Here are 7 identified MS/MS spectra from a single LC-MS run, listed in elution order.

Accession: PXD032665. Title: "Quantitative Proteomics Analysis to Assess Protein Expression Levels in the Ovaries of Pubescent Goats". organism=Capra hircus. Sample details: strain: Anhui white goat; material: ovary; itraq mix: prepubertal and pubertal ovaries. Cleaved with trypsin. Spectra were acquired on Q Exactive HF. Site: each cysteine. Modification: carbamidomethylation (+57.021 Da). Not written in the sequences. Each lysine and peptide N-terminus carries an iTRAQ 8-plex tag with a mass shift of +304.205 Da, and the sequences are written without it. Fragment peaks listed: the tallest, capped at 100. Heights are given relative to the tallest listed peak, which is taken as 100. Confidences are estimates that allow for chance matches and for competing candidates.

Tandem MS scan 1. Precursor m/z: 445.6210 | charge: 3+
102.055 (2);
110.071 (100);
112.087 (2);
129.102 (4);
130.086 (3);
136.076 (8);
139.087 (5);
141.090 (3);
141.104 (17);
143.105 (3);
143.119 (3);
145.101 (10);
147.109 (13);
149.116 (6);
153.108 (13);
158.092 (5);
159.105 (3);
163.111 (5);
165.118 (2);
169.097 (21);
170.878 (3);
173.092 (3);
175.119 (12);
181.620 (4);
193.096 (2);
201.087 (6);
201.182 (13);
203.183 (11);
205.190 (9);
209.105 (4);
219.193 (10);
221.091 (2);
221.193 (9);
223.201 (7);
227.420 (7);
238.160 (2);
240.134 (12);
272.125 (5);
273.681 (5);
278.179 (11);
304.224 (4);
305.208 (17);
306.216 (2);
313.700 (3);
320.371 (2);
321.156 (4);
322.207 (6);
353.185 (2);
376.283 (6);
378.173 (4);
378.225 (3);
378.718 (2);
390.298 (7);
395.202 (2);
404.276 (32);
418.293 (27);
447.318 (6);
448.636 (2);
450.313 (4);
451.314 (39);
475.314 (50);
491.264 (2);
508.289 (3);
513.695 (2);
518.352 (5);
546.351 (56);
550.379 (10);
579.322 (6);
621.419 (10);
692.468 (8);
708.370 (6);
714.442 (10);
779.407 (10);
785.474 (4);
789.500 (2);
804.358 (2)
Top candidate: VAAPAAVK, probability 0.99
Identified fragments: int AAP at 240.134; whole tag at 305.208; a1+ at 376.283; b1+ at 404.276; a2+ at 447.318; y1+ at 451.314; b2+ at 475.314; a3+ at 518.352; b3+ at 546.351; y2+ at 550.379; y3+ at 621.419; b5+ at 714.442; b6+ at 785.474; y5+ at 789.500

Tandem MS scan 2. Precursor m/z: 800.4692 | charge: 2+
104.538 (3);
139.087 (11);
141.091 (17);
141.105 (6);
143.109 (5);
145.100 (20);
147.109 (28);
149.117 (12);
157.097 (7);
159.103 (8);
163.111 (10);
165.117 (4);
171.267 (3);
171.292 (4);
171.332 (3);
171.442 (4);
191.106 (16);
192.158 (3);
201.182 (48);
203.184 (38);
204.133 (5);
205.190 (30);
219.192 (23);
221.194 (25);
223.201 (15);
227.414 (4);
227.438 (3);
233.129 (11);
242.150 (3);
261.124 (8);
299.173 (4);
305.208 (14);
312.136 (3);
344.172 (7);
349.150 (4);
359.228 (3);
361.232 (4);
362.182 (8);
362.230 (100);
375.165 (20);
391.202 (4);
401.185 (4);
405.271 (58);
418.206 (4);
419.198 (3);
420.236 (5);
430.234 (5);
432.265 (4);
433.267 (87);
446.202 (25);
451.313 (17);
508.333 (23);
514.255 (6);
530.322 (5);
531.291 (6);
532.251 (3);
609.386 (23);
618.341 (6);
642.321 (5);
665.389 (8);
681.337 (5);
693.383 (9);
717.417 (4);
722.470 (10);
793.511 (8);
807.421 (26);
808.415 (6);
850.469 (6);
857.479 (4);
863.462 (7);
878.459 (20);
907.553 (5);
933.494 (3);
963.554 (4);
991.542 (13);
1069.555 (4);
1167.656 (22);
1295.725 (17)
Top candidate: GAPYNALTGK, probability 0.99
Identified fragments: whole tag at 305.208; int YNA at 349.150; b1+ at 362.230; int PYN at 375.165; a2+ at 405.271; b2+ at 433.267; int APYN at 446.202; y1+ at 451.313; y2+ at 508.333; b3+ at 530.322; y3+ at 609.386; a4+ at 665.389; b4+ at 693.383; y4+ at 722.470; y5+ at 793.511; b5+ at 807.421; a6+ at 850.469; b6+ at 878.459; y6+ at 907.553; a7+ at 963.554; b7+ at 991.542; y8+ at 1167.656

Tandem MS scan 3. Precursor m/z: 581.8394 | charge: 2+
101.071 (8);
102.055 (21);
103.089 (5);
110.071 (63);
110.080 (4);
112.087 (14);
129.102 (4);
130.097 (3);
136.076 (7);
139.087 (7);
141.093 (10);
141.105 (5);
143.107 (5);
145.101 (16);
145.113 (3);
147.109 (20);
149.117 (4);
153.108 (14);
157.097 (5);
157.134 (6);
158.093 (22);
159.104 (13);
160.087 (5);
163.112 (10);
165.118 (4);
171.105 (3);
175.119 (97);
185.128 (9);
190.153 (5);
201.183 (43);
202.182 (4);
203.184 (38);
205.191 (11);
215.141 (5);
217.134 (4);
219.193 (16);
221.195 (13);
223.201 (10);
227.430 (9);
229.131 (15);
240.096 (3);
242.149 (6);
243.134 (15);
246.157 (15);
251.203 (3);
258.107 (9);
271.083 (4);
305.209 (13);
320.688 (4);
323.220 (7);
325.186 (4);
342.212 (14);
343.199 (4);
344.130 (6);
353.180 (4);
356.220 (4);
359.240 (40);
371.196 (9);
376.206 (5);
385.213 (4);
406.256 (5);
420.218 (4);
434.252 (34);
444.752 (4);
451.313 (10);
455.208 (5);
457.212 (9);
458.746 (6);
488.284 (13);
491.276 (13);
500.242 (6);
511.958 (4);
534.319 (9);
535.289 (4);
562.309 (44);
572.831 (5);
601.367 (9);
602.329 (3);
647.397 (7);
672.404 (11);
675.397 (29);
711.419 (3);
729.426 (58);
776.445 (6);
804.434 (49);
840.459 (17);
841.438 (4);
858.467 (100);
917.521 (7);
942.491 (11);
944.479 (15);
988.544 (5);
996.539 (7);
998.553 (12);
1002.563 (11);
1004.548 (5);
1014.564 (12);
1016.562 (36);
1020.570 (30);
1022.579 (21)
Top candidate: EGALELAR, probability 0.99
Identified fragments: Imm-E at 102.055; Imm-R-NH3 at 112.087; y1-NH3+ at 158.093; y1+ at 175.119; y2-NH3+ at 229.131; int GAL at 242.149; y2+ at 246.157; y3-NH3+ at 342.212; int LEL at 356.220; y3+ at 359.240; a1+ at 406.256; b1+ at 434.252; y4+ at 488.284; b2+ at 491.276; a3+ at 534.319; b3+ at 562.309; prec-H2O++ at 572.831; y5+ at 601.367; y6+ at 672.404; b4+ at 675.397; y7-H2O+ at 711.419; y7+ at 729.426; a5+ at 776.445; b5+ at 804.434; b6+ at 917.521; b7+ at 988.544

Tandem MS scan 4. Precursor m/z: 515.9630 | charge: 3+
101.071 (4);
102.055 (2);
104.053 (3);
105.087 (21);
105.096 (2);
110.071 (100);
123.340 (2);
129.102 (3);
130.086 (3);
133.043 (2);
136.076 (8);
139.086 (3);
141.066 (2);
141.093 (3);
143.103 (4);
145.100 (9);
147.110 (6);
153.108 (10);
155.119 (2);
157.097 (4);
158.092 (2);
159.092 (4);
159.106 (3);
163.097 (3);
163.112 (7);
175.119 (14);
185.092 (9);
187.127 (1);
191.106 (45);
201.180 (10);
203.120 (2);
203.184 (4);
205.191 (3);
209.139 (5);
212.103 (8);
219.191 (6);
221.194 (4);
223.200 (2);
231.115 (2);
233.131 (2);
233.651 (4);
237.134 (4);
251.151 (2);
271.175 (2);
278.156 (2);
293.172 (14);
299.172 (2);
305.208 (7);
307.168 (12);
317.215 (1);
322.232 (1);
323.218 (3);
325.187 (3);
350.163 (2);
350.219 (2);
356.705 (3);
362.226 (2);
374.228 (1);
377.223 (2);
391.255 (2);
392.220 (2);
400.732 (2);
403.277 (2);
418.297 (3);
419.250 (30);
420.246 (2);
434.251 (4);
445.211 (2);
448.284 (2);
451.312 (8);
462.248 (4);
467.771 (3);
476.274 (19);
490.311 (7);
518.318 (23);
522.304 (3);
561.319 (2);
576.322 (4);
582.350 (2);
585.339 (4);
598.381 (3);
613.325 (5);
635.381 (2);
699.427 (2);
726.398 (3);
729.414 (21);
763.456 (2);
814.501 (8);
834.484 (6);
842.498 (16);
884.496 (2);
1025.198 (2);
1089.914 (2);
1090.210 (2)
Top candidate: GGGHVAQIYAIR, probability 0.99
Identified fragments: Imm-Q at 101.071; Imm-H at 110.071; Imm-Y at 136.076; y1-NH3+ at 158.092; y1+ at 175.119; y2-NH3+ at 271.175; whole tag at 305.208; b4++ at 307.168; b5++ at 356.705; b1+ at 362.226; a2+ at 391.255; b6++ at 392.220; b2+ at 419.250; a3+ at 448.284; b3+ at 476.274; y4+ at 522.304; a4+ at 585.339; b4+ at 613.325; y5+ at 635.381; y6+ at 763.456; y7+ at 834.484

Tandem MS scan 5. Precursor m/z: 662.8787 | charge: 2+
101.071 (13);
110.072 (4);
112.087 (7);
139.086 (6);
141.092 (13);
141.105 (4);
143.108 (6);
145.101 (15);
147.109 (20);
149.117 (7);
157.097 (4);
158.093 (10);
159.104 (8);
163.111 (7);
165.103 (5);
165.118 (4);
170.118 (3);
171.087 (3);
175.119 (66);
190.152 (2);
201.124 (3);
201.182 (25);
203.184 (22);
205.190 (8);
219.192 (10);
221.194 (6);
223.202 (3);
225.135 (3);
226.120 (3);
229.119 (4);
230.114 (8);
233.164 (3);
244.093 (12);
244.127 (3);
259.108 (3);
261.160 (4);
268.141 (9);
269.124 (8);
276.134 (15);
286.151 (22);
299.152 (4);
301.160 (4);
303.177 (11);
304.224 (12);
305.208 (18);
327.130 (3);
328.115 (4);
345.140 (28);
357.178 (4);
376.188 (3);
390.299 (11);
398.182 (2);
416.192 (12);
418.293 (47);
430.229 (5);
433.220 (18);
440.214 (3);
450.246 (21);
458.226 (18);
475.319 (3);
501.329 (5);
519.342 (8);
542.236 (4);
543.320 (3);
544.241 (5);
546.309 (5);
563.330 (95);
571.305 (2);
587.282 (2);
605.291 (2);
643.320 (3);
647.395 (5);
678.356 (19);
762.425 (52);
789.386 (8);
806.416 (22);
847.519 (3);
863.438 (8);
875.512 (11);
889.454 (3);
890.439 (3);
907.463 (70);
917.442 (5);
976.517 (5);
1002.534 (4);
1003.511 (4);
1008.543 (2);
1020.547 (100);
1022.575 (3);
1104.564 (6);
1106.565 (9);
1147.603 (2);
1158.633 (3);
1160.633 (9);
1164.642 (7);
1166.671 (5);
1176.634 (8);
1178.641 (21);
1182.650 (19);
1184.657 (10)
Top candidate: ITQDIFQR, probability 0.99
Identified fragments: Imm-Q at 101.071; Imm-R-NH3 at 112.087; y1-NH3+ at 158.093; y1+ at 175.119; int DI-CO at 201.124; int DI at 229.119; int TQ at 230.114; int IF-CO at 233.164; int QD at 244.093; int IF at 261.160; int FQ at 276.134; y2-NH3+ at 286.151; y2+ at 303.177; int TQD-H2O at 327.130; int TQD at 345.140; int QDI at 357.178; int DIF at 376.188; a1+ at 390.299; b1+ at 418.293; y3-NH3+ at 433.220; y3+ at 450.246; int TQDI at 458.226; b2-H2O+ at 501.329; b2+ at 519.342; y4-NH3+ at 546.309; y4+ at 563.330; b3+ at 647.395; y5+ at 678.356; b4+ at 762.425; y6-NH3+ at 789.386; y6+ at 806.416; a5+ at 847.519; b5+ at 875.512; y7-H2O+ at 889.454; y7-NH3+ at 890.439; y7+ at 907.463; b6+ at 1022.575

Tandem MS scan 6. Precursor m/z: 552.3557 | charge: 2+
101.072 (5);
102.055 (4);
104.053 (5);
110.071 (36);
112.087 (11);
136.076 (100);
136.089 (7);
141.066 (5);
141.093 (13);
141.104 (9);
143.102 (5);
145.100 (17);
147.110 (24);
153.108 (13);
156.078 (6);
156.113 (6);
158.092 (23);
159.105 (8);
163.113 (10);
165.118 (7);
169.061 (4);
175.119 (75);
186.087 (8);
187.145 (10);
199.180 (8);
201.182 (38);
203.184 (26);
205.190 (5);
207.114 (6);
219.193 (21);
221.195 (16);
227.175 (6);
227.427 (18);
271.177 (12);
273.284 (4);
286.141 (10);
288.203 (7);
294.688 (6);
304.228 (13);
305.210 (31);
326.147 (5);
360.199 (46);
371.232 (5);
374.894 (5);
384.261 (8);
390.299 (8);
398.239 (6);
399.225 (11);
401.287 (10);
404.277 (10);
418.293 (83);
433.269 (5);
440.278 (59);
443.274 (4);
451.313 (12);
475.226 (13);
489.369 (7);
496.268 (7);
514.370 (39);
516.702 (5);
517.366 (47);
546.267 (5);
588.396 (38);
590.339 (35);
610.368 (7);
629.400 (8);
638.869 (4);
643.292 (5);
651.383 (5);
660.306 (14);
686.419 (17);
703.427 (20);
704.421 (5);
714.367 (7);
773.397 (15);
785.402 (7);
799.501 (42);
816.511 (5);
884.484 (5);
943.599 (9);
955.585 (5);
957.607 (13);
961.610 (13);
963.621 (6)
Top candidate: IGDILLR, probability 0.99
Identified fragments: Imm-R-NH3 at 112.087; y1-NH3+ at 158.092; y1+ at 175.119; y2-NH3+ at 271.177; int GDI at 286.141; y2+ at 288.203; whole tag at 305.210; y3-NH3+ at 384.261; a1+ at 390.299; int GDIL at 399.225; y3+ at 401.287; b1+ at 418.293; y4+ at 514.370; b3+ at 590.339; y5+ at 629.400; y6+ at 686.419; b4+ at 703.427; b5+ at 816.511

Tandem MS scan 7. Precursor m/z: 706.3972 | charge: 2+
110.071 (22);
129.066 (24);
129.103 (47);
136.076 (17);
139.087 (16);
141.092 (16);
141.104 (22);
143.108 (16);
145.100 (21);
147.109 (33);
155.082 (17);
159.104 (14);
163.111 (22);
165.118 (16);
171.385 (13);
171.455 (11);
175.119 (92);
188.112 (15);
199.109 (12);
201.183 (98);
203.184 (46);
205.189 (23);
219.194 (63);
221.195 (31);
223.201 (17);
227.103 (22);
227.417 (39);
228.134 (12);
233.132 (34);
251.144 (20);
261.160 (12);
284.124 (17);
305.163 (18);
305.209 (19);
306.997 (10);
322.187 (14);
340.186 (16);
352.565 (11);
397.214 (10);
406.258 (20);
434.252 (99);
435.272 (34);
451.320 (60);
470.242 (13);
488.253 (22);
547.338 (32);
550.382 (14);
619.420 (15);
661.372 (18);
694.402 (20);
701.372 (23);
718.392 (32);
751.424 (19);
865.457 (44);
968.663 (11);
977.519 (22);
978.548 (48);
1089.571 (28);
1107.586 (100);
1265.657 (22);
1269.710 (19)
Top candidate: ELFGPELFR, probability 0.99
Identified fragments: y1+ at 175.119; int GPE at 284.124; y2-NH3+ at 305.163; y2+ at 322.187; int PEL at 340.186; a1+ at 406.258; b1+ at 434.252; y3+ at 435.272; b2+ at 547.338; y5+ at 661.372; b3+ at 694.402; y6-NH3+ at 701.372; y6+ at 718.392; b4+ at 751.424; y7+ at 865.457; b6+ at 977.519; y8+ at 978.548